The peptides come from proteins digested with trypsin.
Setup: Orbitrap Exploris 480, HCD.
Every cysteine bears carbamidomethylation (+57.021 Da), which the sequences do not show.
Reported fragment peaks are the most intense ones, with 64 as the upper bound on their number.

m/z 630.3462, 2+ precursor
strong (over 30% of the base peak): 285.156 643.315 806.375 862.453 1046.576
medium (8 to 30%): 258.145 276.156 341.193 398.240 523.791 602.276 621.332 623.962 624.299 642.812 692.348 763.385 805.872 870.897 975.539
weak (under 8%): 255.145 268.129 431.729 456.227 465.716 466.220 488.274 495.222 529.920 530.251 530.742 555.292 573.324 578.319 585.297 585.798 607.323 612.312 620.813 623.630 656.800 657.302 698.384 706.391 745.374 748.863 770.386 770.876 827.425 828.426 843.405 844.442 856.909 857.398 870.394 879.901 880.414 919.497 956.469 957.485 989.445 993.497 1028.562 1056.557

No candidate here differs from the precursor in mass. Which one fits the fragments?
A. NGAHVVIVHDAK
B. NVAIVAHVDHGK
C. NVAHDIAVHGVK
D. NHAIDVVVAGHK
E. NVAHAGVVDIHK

Candidate B.

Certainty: very strong
Annotated peaks: 268.129 b3-17, 285.156 b3, 341.193 y3, 398.240 b4, 431.729 y8^2, 488.274 y9^2, 523.791 y10^2, 555.292 y5, 573.324 y11^2, 692.348 y6, 745.374 y7-18, 763.385 y7, 844.442 y8-18, 862.453 y8, 919.497 b9, 975.539 y9, 1028.562 y10-18, 1046.576 y10, 1056.557 b10
Further peaks fit a co-eluting peptide: ALDRLEEEGRDPNDEK (3+), giving 276.156 y2, 602.276 y5, 698.384 b6, 827.425 b7, 956.469 b8